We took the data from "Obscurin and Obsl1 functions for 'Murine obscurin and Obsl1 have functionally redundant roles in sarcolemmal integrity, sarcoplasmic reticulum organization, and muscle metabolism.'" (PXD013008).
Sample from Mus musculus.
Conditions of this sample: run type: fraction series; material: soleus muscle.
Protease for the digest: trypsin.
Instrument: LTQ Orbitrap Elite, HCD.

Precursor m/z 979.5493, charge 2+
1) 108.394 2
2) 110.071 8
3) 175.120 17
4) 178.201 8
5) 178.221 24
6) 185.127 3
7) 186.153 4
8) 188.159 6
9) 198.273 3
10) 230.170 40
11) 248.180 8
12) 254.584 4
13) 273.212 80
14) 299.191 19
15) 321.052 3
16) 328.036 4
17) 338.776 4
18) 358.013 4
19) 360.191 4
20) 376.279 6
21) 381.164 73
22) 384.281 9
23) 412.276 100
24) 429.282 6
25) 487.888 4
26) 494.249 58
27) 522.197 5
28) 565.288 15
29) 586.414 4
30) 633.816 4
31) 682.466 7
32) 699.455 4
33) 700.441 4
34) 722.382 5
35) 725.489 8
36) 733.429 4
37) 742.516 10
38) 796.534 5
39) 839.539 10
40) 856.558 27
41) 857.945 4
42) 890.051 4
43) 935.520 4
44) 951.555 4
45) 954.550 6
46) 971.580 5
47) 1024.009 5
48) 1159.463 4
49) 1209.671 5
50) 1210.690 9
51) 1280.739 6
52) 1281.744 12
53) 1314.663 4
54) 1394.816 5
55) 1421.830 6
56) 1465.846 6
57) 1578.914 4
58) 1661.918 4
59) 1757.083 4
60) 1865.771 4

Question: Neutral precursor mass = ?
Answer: 1957.084 Da = 2 × (m/z − 1.00728).

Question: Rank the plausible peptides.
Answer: (tmt)-C(triox)LALATHDNPLK(tmt)R
Estimated probability: 90%
Close rivals: n/a

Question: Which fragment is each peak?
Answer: 110.071 Imm-H; 175.120 y_1; 230.170 cleaved tag; 381.164 b_1; 494.249 b_2; 565.288 b_3; 725.489 y_4-NH3; 742.516 y_4; 839.539 y_5-NH3; 856.558 y_5; 954.550 y_6-NH3; 971.580 y_6; 1280.739 y_9

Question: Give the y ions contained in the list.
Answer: y1, y4, y5, y6 and y9.